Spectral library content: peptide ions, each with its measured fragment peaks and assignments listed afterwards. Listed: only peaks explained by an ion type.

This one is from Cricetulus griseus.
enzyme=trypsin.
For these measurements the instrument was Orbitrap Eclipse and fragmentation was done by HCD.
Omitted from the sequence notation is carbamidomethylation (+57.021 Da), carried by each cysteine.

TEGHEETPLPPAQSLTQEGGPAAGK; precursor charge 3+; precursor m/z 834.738
204.13 13 y2
266.15 6 internal-PPA
275.17 6 y3
297.16 3 internal-PAQ
394.21 12 internal-PPAQ
425.18 2 b4
432.18 3 b8-H2O 2+
441.18 4 b8 2+
443.26 5 y5
481.24 5 internal-PPAQS
500.29 4 y6
546.25 7 b10 2+
554.22 6 b5
557.30 14 y7
594.32 2 internal-PPAQSL
613.31 2 y13-H2O 2+
683.26 8 b6
686.34 9 y8
694.33 3 b13 2+
697.85 2 y15-NH3 2+
706.36 3 y15 2+
728.84 4 b14-H2O 2+
737.85 3 b14 2+
745.88 11 y16-H2O 2+
746.38 12 y16-NH3 2+
754.89 100 y16 2+
766.29 7 b7-H2O
784.31 23 b7
797.38 4 y9-NH3
814.40 7 y9
863.36 2 b8-H2O
881.36 5 b8
915.45 24 y10
966.45 8 a9
976.44 9 b9-H2O
994.44 73 b9
1028.54 8 y11
1091.51 3 b10
1115.57 14 y12
1226.60 3 y13-NH3
1259.58 5 b12
1314.67 4 y14
1387.64 2 b13
1411.72 16 y15
1508.76 4 y16
Assignment confidence: 0.99

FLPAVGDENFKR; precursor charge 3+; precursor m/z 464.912
175.12 29 y1
233.16 93 a2
261.16 15 b2
268.17 11 internal-PAV
272.12 7 internal-VGD
347.19 7 y5 2+
378.20 100 y10 3+
433.21 28 y7 2+
440.21 7 internal-PAVGD
450.28 6 y3
482.74 73 y8 2+
518.26 47 y9 2+
564.33 14 y4
566.79 61 y10 2+
693.36 16 y5
808.40 10 y6
865.42 76 y7
964.48 43 y8
1035.51 29 y9
Assignment confidence: 0.99

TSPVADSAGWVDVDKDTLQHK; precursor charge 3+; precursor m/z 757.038
159.09 5 imm(W)
161.09 17 a2
169.13 61 internal-PV-CO
171.08 3 b2-H2O
189.09 10 b2
197.13 28 internal-PV
268.13 6 b3-H2O
268.16 11 internal-PVA
284.17 10 y2
383.19 12 internal-PVAD
412.22 4 y3
542.29 5 y9 2+
599.80 3 y10 2+
649.34 8 y11 2+
694.35 79 y19 3+
741.38 5 y6
742.38 7 y12 2+
770.90 11 y13 2+
771.40 12 y13 2+ iso1
786.38 3 b9
806.40 10 y14 2+
849.92 19 y15 2+
869.47 6 y7
898.94 4 y16-NH3 2+
907.44 32 y16 2+
933.94 7 y17-H2O 2+
942.96 100 y17 2+
983.49 3 y18-H2O 2+
984.50 8 y8
992.49 27 y18 2+
993.47 6 b19 2+
1041.02 32 y19 2+
1083.57 5 y9
1198.60 19 y10
1297.67 15 y11
1483.75 3 y12
1540.77 4 y13
Assignment confidence: 0.99

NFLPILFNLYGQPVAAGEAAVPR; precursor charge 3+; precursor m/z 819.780
169.13 24 internal-PV-CO
175.12 6 y1
183.15 13 internal-LP-CO
197.13 10 internal-PV
211.14 12 internal-LP
228.14 6 internal-NL
234.12 34 a2
262.12 39 b2
268.17 8 internal-PVA
272.17 31 y2
324.23 9 internal-LPI
349.15 5 internal-YGQ
357.19 9 b3-H2O
358.17 6 b3-NH3
371.24 11 y3
375.20 59 b3
442.28 10 y4
472.25 5 b4
488.29 6 internal-ILFN
513.31 15 y5
519.29 27 y11 2+
585.34 12 b5
642.36 7 y6
670.43 6 a6
681.40 9 b6-NH3
698.42 22 b6
699.38 36 y7
770.41 31 y8
841.45 57 y9
940.52 12 y10
959.54 7 b8
1037.57 100 y11
1042.08 5 y20 2+
1055.61 6 b9-NH3
1072.60 9 b9
1165.62 5 y12
1218.64 6 b10-NH3
1222.65 23 y13
1385.72 14 y14
1420.76 5 b12
Assignment confidence: 0.99

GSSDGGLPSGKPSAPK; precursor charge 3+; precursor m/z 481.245
157.06 12 internal-SS-H2O
175.07 9 internal-SS
185.09 7 internal-PS
186.12 5 internal-GK
203.07 7 internal-SD
214.08 11 b3-H2O
226.15 5 y2-H2O
228.13 5 internal-GGL
230.08 17 internal-DGG
244.16 20 y2
317.11 10 internal-SDGG
343.16 4 internal-DGGL
370.21 11 internal-PSGK
386.22 4 y8 2+
425.74 4 y9-H2O 2+
434.75 100 y9 2+
475.24 9 parent-H2O 3+
491.29 7 y10 2+
499.29 26 y5
519.80 8 y11 2+
548.31 33 y12 2+
605.83 14 y13 2+
640.33 4 y14-H2O 2+
649.34 14 y14 2+
684.41 10 y7
771.43 18 y8
868.49 78 y9
Assignment confidence: 0.99

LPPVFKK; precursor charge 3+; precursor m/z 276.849
120.08 52 imm(F)
129.10 87 y1-H2O
130.09 31 y1-NH3
147.11 41 y1
183.15 8 a2
239.15 23 y6 3+
257.20 10 y2-H2O
275.21 10 y2
294.18 19 internal-PPV
309.70 64 y5 2+
344.20 17 internal-PVF
358.23 100 y6 2+
422.27 19 y3
441.25 9 internal-PPVF
472.29 9 internal-PVFK
521.34 22 y4
569.35 14 internal-PPVFK
618.40 69 y5
Assignment confidence: 0.99